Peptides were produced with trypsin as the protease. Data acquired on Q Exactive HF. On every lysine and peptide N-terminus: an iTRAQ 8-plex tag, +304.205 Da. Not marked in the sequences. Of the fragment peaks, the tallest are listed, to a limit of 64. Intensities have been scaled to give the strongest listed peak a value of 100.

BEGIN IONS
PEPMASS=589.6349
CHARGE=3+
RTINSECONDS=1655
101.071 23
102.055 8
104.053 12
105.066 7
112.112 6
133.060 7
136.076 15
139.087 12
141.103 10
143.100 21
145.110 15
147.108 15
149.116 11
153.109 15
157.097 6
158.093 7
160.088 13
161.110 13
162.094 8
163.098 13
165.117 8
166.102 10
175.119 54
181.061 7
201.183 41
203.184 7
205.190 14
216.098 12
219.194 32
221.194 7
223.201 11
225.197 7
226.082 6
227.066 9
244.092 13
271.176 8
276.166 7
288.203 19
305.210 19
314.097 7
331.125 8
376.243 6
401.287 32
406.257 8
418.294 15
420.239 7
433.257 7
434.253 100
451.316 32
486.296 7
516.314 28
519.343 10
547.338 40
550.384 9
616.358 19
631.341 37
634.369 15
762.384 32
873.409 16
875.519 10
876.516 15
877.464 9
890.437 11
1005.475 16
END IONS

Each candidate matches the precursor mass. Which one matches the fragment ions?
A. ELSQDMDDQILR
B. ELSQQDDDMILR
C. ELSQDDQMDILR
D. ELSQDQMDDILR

Answer: D
How many b and y ions match? 9 for A, 8 for B, 10 for C and 12 for D.

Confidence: 99%
Identified fragments: 101.07 (Imm-Q) | 102.06 (Imm-E) | 104.05 (Imm-M) | 158.09 (y1-NH3) | 175.12 (y1) | 216.10 (int. SQ) | 244.09 (int. QD) | 271.18 (y2-NH3) | 288.20 (y2) | 305.21 (whole tag) | 331.13 (int. SQD) | 401.29 (y3) | 406.26 (a1) | 434.25 (b1) | 516.31 (y4) | 519.34 (a2) | 547.34 (b2) | 616.36 (b3-H2O) | 631.34 (y5) | 634.37 (b3) | 762.38 (y6) | 873.41 (y7-NH3) | 877.46 (b5) | 890.44 (y7) | 1005.48 (y8)